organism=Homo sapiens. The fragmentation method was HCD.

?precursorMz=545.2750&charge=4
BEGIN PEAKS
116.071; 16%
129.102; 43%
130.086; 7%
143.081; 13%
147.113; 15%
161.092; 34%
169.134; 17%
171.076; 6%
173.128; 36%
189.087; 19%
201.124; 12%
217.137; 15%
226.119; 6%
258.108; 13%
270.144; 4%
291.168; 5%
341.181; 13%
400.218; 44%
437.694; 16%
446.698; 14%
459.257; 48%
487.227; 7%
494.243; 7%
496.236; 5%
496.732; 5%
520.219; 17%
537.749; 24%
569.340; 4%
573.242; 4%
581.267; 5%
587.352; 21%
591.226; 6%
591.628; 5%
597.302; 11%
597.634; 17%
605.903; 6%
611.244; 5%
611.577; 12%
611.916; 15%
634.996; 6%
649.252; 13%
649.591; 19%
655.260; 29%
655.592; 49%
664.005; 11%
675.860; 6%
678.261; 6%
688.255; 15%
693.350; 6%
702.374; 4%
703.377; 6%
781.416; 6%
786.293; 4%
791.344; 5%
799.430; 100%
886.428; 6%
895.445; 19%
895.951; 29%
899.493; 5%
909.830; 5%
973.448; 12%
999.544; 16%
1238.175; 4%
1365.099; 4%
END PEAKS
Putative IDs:
- TSSLSSNHDHLTVPDKPAGSK: secure
Modifications: none | Chemical formula: C91H148N28O34 | Calculated monoisotopic mass: 2177.0713 Da | Error: -0.2 ppm | Intensity explained: 58%
Annotation: y1-H2O (129.102), y1-NH3 (130.086), y1 (147.113), a2 (161.092), b2-H2O (171.076), int(SL-CO) (173.128), b2 (189.087), int(SL) (201.124), int(PAG) (226.119), b3-H2O (258.108), y3 (291.168), int(PDK) (341.181), y8^2 (400.218), y5 (459.257), y6-H2O (569.340), b11-H2O^2 (581.267), y6 (587.352), y17^3 (597.302), y17^3 isotope (597.634), y18^3 (634.996), y19^3 (664.005), y7 (702.374), y8-H2O (781.416), y8 (799.430), y17-H2O^2 (886.428), y17^2 (895.445), y17^2 isotope (895.951), y10 (999.544)